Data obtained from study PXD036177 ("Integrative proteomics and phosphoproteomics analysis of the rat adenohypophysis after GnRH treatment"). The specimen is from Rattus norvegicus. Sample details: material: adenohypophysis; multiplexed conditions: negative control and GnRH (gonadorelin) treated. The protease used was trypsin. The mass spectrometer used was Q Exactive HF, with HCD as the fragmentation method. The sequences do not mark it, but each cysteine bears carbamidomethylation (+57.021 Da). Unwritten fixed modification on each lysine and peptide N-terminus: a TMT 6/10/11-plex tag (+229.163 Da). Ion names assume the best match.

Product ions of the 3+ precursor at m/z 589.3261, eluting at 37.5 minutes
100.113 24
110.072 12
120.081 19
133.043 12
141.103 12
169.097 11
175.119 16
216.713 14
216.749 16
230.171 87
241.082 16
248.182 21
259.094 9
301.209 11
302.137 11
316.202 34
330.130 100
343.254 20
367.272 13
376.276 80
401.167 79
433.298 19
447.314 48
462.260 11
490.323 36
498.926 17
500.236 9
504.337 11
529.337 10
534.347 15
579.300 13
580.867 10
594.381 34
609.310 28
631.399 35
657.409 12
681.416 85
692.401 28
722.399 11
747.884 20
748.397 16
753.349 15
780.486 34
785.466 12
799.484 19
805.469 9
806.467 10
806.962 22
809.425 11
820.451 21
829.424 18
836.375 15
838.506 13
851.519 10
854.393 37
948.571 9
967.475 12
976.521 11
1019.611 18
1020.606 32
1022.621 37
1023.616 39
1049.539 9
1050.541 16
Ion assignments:
175.119  y1+ +R
657.409  y5+
785.466  y6+ +Q
609.310  b3+ +YSE
722.399  b4+ +L
809.425  b5+ +S
462.260  b2-H2O+
230.171  whole tag
Best candidate: YSELSTAQQQLIR, 0.90
PTMs: only the fixed ones
Chemical formula: C74[13C]4H129N20[15N]O25
Precursor mass error: -0.5 ppm
Intensity explained: 12%
Bonds covered: 6 of 12
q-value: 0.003
Neutral mass: 1764.956 Da